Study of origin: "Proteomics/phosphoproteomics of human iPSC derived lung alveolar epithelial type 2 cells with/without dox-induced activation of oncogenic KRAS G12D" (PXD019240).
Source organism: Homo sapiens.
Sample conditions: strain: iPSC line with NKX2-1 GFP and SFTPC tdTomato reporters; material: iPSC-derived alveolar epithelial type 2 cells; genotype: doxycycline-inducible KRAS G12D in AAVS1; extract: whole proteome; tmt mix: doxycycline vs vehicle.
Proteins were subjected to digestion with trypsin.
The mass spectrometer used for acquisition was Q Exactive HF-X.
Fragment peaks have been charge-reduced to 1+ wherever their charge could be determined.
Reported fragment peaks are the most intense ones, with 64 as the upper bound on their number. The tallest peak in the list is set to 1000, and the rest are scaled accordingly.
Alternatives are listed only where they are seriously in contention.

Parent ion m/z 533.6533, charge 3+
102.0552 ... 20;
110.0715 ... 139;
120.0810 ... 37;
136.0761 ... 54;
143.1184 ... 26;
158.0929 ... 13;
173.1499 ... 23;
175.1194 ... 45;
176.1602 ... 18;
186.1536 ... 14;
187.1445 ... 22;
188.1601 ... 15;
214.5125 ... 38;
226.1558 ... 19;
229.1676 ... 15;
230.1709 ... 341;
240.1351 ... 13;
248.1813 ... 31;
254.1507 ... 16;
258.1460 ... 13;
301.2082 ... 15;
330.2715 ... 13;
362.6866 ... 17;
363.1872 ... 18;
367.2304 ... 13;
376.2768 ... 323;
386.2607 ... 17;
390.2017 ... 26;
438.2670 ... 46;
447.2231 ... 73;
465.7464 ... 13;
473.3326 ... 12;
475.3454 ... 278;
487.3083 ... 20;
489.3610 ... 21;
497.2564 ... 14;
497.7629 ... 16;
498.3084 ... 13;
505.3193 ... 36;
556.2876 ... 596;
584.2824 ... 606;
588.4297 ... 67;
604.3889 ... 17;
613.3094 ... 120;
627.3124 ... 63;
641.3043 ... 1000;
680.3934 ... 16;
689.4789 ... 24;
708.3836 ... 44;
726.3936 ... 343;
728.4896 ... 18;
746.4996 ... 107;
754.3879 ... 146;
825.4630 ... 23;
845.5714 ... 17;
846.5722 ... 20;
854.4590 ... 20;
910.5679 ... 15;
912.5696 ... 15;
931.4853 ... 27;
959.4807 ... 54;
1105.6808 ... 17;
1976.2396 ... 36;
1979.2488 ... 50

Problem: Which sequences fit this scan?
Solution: {"[TMT6plex]-C[Carbamidomethyl]GHGIVGTIVK[TMT6plex]": "confident, 99%"}

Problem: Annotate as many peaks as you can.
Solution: 110.0715 = imm(H); 230.1709 = whole tag; 240.1351 = internal-VGT-H2O; 258.1460 = internal-VGT; 376.2768 = y1; 390.2017 = b1; 447.2231 = b2; 475.3454 = y2; 497.2564 = b8-H2O^2; 497.7629 = b8-H2O^2+i; 556.2876 = a3; 584.2824 = b3; 588.4297 = y3; 613.3094 = a4; 641.3043 = b4; 689.4789 = y4; 726.3936 = a5; 728.4896 = y5-H2O; 746.4996 = y5; 754.3879 = b5; 845.5714 = y6

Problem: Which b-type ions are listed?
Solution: b1, b2, b3, b4 and b5.